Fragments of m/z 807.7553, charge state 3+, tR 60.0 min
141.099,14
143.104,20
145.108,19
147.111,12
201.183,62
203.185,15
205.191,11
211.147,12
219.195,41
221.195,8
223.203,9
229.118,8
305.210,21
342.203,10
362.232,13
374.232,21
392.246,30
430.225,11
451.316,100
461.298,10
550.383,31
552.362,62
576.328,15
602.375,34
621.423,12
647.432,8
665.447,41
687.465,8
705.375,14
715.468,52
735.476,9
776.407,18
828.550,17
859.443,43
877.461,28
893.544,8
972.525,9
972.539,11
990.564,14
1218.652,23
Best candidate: [+304.2054]-SPLIIFSDC[+45.9877]DMNNAVK[+304.2054]
Estimated probability: 99%
Modified residues: an iTRAQ 8-plex tag on the N-terminus, methylthio (MMTS) blocking on C9 and an iTRAQ 8-plex tag on K16 | Monoisotopic mass: 2420.2363 Da | Precursor error: +3.2 ppm | Share of listed intensity explained: 35% | Bond coverage: 8 of 15 | Observed mass: 2420.244 Da | Order not shown by the fragments: P2-L3, F6-N12
Fragment ions: tag ion (305.210), b1 (392.246), y1 (451.316), a2 (461.298), y2 (550.383), b3 (602.375), y3 (621.423), b4 (715.468), y4 (735.476), b5 (828.550)

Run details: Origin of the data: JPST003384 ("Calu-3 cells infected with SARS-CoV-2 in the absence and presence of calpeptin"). Sample species: Homo sapiens. Sample conditions: strain: Calu-3; material: cells. Digested with trypsin. Spectra from TripleTOF 5600.